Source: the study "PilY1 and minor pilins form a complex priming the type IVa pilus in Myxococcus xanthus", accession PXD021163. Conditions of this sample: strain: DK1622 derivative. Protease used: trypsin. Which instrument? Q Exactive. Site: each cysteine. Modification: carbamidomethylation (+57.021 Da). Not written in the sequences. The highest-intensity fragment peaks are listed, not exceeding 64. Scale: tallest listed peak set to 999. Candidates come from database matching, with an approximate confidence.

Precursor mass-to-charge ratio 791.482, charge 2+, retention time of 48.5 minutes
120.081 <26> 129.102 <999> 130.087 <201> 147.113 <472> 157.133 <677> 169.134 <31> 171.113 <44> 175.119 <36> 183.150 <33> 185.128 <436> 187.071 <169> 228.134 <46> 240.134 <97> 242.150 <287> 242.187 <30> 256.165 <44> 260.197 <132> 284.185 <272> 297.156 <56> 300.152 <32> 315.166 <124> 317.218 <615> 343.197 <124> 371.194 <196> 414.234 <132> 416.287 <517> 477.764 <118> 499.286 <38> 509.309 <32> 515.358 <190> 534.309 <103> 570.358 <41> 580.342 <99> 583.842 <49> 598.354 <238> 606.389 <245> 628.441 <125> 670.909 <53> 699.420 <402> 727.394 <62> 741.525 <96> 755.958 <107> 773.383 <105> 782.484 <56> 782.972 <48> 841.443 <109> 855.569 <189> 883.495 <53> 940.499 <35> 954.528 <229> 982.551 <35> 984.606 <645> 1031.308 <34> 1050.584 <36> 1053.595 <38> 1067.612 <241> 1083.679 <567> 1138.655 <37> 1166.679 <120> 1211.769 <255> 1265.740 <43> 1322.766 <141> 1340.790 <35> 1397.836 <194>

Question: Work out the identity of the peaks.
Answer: 147.11 (y_1), 260.20 (y_2), 317.22 (y_3), 416.29 (y_4), 515.36 (y_5), 628.44 (y_6), 741.53 (y_7), 855.57 (y_8), 984.61 (y_9), 1083.68 (y_10), 1211.77 (y_11), 606.39 (y_11(2+)), 670.91 (y_12(2+)), 1397.84 (y_13), 699.42 (y_13(2+)), 755.96 (y_14(2+)), 185.13 (b_2), 242.15 (b_3), 371.19 (b_4), 499.29 (b_5), 598.35 (b_6), 727.39 (b_7), 841.44 (b_8), 954.53 (b_9), 477.76 (b_9(2+)), 1067.61 (b_10), 534.31 (b_10(2+)), 1166.68 (b_11), 583.84 (b_11(2+)), 1265.74 (b_12), 1322.77 (b_13), 129.10 (y_1-18), 130.09 (y_1-17), 242.19 (y_2-18), 580.34 (b_6-18), 1050.58 (b_10-17), 157.13 (a_2), 343.20 (a_4), 570.36 (a_6), 782.48 (precursor-18(2+)), 782.97 (precursor-17(2+)), 171.11 (internal IG), 187.07 (internal GE), 228.13 (internal NL), 256.17 (internal VVG), 297.16 (internal GEK-18), 315.17 (internal GEK), 414.23 (internal GEKV)

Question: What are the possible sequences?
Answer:
1. AIGEKVENLLVVGIK [0.99]

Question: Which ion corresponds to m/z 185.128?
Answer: That's b_2 at m/z 185.128, in other words the first 2 residues (AI), charge 1+.

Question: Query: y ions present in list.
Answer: y1, y2, y3, y4, y5, y6, y7, y8, y9, y10, y11, y12, y13 and y14.

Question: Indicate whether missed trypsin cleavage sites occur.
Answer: After K5; 1 in total.